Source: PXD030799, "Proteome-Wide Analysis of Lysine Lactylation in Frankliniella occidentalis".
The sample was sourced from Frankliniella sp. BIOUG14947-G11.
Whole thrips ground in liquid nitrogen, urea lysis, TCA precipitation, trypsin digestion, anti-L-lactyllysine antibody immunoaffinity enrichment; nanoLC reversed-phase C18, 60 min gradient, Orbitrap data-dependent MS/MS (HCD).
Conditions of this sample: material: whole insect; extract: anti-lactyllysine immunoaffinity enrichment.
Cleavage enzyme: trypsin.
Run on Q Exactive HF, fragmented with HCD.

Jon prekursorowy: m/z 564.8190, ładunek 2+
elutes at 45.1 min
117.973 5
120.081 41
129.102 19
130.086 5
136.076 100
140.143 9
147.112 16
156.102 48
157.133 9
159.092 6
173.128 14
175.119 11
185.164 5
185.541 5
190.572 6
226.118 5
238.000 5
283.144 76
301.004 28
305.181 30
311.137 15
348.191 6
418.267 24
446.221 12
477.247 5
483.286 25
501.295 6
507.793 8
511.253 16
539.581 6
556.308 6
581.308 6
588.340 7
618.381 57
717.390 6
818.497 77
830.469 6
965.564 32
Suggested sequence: YFK(lac)SLIGTK 0.90
Modified residues: lactylation on K3; Bond coverage: 6 of 8; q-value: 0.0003; Residues the ladder does not order: S4-L5, G7-T8
Matched peaks: 120.081 imm(F), 129.102 y1-H2O+, 130.086 y1-NH3+, 136.076 imm(Y), 147.112 y1+, 283.144 a2+, 305.181 y3+, 311.137 b2+, 348.191 internal FK(lac), 418.267 y4+, 483.286 y8++, 511.253 b3+, 556.308 prec-NH3++, 618.381 y6+, 818.497 y7+, 965.564 y8+